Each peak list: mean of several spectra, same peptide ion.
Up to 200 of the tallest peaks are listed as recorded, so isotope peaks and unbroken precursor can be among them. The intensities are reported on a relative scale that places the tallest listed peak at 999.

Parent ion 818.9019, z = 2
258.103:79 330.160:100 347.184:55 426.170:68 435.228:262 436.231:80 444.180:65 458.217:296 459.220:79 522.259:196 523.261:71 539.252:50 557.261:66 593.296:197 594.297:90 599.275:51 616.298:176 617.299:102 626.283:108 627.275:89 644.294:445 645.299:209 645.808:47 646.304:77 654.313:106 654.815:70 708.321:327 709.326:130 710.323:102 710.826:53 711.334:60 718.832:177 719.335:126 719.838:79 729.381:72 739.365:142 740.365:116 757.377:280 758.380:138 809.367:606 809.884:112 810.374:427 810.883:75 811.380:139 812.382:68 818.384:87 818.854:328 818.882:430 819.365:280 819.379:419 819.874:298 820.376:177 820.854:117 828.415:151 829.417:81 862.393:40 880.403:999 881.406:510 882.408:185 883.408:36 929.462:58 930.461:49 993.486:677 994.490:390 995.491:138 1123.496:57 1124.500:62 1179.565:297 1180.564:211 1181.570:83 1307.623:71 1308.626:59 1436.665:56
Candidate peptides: {"TVEQWLATDASPYR": 0.99}
Peak identities: 258.103: internal EQ, 330.160: b3, 426.170: internal EQW-H2O, 435.228: y3, 436.231: y3 13C, 444.180: internal EQW, 458.217: b4, 459.220: b4 13C, 522.259: y4, 523.261: y4 13C, 557.261: internal EQWL, 593.296: y5, 594.297: y5 13C, 616.298: a5, 617.299: a5 13C, 626.283: b5-H2O, 627.275: b5-NH3, 644.294: b5, 645.299: b5 13C, 646.304: b5 13C2, 654.313: y11++, 654.815: y11++ 13C, 708.321: y6, 709.326: y6 13C, 710.323: y6 13C2, 711.334: y6 13C3, 718.832: y12++, 719.335: y12++ 13C, 719.838: y12++ 13C2, 729.381: a6, 739.365: b6-H2O, 740.365: b6-H2O 13C, 757.377: b6, 758.380: b6 13C, 809.367: y7, 809.884: prec-H2O++, 810.374: y7 13C, 811.380: y7 13C2, 812.382: y7 13C3, 818.882: prec++, 819.379: prec++ 13C, 819.874: prec++ 13C2, 820.376: prec++ 13C3, 828.415: b7, 829.417: b7 13C, 862.393: y8-H2O, 880.403: y8, 881.406: y8 13C, 882.408: y8 13C2, 883.408: y8 13C3, 929.462: b8, 930.461: b8 13C, 993.486: y9, 994.490: y9 13C, 995.491: y9 13C2, 1179.565: y10, 1180.564: y10 13C, 1181.570: y10 13C2, 1307.623: y11, 1308.626: y11 13C, 1436.665: y12

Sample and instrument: The sample was taken from Zea mays. Peptide fragmentation: CID.